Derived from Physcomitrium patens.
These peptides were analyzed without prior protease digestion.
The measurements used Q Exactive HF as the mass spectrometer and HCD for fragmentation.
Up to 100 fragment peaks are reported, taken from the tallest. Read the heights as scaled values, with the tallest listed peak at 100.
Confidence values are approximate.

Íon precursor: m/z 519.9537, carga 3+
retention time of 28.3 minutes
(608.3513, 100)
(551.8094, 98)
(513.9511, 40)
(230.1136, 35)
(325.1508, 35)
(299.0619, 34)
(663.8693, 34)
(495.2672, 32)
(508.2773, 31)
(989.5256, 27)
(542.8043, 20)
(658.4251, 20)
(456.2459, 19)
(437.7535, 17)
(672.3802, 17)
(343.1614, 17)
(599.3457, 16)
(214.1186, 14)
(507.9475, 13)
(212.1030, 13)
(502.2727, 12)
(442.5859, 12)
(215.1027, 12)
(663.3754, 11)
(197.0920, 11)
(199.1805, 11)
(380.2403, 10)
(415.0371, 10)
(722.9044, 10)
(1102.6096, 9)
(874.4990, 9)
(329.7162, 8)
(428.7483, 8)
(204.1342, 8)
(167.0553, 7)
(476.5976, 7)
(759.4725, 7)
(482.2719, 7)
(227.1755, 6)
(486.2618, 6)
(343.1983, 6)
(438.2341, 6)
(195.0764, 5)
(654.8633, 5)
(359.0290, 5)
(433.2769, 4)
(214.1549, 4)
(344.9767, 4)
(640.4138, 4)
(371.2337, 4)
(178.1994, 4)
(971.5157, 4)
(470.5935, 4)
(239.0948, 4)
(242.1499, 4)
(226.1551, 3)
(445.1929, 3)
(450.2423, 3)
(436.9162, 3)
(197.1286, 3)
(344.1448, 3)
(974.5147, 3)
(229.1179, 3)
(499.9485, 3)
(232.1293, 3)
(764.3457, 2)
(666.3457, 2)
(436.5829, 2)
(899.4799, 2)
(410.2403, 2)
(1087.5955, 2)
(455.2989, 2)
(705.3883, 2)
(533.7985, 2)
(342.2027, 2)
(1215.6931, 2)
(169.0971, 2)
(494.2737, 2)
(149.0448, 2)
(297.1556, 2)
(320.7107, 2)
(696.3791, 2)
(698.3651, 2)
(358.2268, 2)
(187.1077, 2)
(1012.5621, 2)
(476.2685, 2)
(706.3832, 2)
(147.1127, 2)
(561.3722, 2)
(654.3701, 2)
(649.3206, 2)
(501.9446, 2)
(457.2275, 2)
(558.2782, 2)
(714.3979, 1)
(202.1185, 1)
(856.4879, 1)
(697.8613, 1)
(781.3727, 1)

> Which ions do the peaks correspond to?
147.1127 y_1, 204.1342 y_2, 433.2769 y_4, 561.3722 y_5, 658.4251 y_6, 329.7162 y_6^2, 759.4725 y_7, 380.2403 y_7^2, 874.4990 y_8, 437.7535 y_8^2, 989.5256 y_9, 495.2672 y_9^2, 1102.6096 y_10, 551.8094 y_10^2, 1215.6931 y_11, 608.3513 y_11^2, 672.3802 y_12^2, 722.9044 y_13^2, 482.2719 y_13^3, 215.1027 b_2, 343.1614 b_3, 456.2459 b_4, 640.4138 y_6-H2O, 320.7107 y_6-H2O^2, 371.2337 y_7-H2O^2, 856.4879 y_8-H2O, 428.7483 y_8-H2O^2, 971.5157 y_9-H2O, 486.2618 y_9-H2O^2, 542.8043 y_10-H2O^2, 599.3457 y_11-H2O^2, 663.3754 y_12-H2O^2, 663.8693 y_12-NH3^2, 714.3979 y_13-NH3^2, 197.0920 b_2-H2O, 325.1508 b_3-H2O, 438.2341 b_4-H2O, 666.3457 b_6-H2O, 781.3727 b_7-H2O, 697.8613 b_13-NH3^2, 187.1077 a_2, 513.9511 prec-H2O^3, 199.1805 II-CO internal, 202.1185 TQ-CO internal, 212.1030 TQ-H2O internal, 214.1549 QI-CO internal, 226.1551 PK internal, 227.1755 II internal, 229.1179 ID internal, 230.1136 TQ internal, 242.1499 QI internal, 342.2027 IID internal, 343.1983 TQI internal, 344.1448 IDD internal, 445.1929 IDDT internal, 455.2989 PKTK internal, 457.2275 IIDD internal, 698.3651 b_13-NH3^2 iso1

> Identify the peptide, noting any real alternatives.
(ac)-ATQIIDDTPKTKGK (very high)